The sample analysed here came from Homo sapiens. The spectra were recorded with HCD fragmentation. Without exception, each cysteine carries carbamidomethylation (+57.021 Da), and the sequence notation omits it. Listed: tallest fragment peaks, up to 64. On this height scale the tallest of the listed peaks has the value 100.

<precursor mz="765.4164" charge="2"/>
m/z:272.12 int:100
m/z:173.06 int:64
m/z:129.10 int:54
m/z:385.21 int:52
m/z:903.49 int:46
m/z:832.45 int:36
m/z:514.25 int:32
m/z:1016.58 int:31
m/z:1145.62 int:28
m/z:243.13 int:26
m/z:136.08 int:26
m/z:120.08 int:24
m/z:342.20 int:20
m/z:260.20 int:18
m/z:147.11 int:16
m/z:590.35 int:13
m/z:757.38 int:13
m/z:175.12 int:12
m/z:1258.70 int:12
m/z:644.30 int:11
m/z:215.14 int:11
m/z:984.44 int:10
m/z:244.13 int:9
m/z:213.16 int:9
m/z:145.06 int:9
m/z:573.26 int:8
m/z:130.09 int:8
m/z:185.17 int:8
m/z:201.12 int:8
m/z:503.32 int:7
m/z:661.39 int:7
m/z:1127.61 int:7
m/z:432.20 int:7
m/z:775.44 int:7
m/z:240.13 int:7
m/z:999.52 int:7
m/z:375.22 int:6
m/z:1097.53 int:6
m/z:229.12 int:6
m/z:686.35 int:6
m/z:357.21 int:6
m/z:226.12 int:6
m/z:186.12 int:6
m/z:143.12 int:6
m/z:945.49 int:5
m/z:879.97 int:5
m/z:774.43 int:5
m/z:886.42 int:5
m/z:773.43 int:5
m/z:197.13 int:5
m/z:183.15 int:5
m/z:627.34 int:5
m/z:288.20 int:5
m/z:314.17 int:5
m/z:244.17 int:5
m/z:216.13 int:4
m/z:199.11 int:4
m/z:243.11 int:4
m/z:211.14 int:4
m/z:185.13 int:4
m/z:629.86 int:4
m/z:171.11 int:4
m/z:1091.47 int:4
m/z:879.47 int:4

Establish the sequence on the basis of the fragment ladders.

Since the precursor at m/z 765.4164 has charge 2+, its neutral mass is 1528.818 Da.

The y series is read from the C-terminus and starts from water plus a proton (19.018):
y1 147.11: +128.09 = K
y2 260.20: +113.09 = L/I
y3 375.22: +115.02 = D
y4 503.32: +128.10 = K
y5 590.35: +87.03 = S
y6 661.39: +71.04 = A
y7 775.44: +114.05 = N
y8 832.45: +57.01 = G
y9 903.49: +71.04 = A
y10 1016.58: +113.09 = L/I
y11 1145.62: +129.04 = E
y12 1258.70: +113.08 = L/I
Remaining mass between the last y ion and MH+: 271.13 = a gap (could be D + R, in either order)

b ions in order from the N-terminus, measured from a proton (1.007):
b? 173.06: +172.05 = a gap (could be D + G, in either order)
b? 272.12: +99.06 = V
b? 385.21: +113.09 = L/I
b? 514.25: +129.04 = E
b? 627.34: +113.09 = L/I

Result: {172.05}VLELAGNASKDLK, incomplete where a mass is shown. L stands for leucine or isoleucine, which have the same mass.

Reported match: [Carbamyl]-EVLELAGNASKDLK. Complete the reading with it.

Gap 172.05 -> [Carbamyl]-E (172.048)
The peptide's calculated mass is 1528.810 Da.

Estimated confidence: near certain
Ion assignments: {"b2": 272.12, "b1": 173.06, "y1-H2O": 129.10, "b3": 385.21, "y9": 903.49, "y8": 832.45, "b4": 514.25, "y10": 1016.58, "y11": 1145.62, "internal-LE": 243.13, "internal-VLE": 342.20, "y2": 260.20, "y1": 147.11, "y5": 590.35, "y12": 1258.70, "internal-LE-CO": 215.14, "a2": 244.13, "internal-VL": 213.16, "a1": 145.06, "y1-NH3": 130.09, "internal-VL-CO": 185.17, "internal-DL-CO": 201.12, "y4": 503.32, "y6": 661.39, "y11-H2O": 1127.61, "y7": 775.44, "y3": 375.22, "internal-DL": 229.12, "a3": 357.21, "b5": 627.34, "internal-ELA": 314.17, "internal-SK": 216.13, "internal-AGN": 243.11, "internal-LA": 185.13, "y12^2": 629.86}